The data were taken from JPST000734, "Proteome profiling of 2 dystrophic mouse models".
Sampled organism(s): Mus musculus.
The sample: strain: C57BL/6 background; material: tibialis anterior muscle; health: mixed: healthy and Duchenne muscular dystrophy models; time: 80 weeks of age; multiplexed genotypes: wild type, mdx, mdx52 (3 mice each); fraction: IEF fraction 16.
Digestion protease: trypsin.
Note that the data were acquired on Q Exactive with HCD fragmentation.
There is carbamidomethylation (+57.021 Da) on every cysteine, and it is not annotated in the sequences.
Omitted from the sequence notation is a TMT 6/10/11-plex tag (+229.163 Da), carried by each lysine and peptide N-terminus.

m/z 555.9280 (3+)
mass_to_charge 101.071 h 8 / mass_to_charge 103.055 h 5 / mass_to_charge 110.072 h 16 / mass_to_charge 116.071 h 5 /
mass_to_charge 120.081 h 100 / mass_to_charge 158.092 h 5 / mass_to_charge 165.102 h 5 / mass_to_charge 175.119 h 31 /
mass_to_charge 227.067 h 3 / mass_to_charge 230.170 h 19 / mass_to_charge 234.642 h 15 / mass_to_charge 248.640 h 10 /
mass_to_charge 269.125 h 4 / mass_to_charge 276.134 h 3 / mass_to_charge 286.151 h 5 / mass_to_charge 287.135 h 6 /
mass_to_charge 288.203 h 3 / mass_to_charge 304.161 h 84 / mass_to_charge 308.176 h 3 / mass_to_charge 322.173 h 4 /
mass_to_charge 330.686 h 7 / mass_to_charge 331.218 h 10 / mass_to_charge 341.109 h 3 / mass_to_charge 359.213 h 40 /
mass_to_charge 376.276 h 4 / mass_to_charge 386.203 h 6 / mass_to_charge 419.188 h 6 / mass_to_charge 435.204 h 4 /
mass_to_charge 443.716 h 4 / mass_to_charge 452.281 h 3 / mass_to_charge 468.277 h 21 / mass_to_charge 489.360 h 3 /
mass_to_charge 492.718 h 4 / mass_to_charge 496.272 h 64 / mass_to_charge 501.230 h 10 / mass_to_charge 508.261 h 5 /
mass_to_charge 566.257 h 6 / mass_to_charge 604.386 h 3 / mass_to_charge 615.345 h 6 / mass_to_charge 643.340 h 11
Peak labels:
mz,ion
175.12,y1 +R
304.16,y2 +E
419.19,y3 +N[+0.9840]
566.26,y4 +F
359.21,b1 +E
496.27,b2 +H
248.64,b2^2+
643.34,b3 +F
322.17,b3^2+
386.20,b4^2+ +Q
443.72,b5^2+ +D
501.23,b6^2+ +D
158.09,y1-NH3
286.15,y2-H2O
287.14,y2-NH3
435.20,b5-NH3^2+
492.72,b6-NH3^2+
331.22,a1
468.28,a2
615.35,a3
276.13,FQ internal
101.07,immonium Q
110.07,immonium H
120.08,immonium F
230.17,tag ion
Candidates, best first: {"EHFQDDVFN[+0.9840]ER": "99%"}
Modifications: deamidation on N9 | Elemental formula: C70[13C]4H105N18[15N]O25 | Mass error: -0.7 ppm | Order taken from the database: none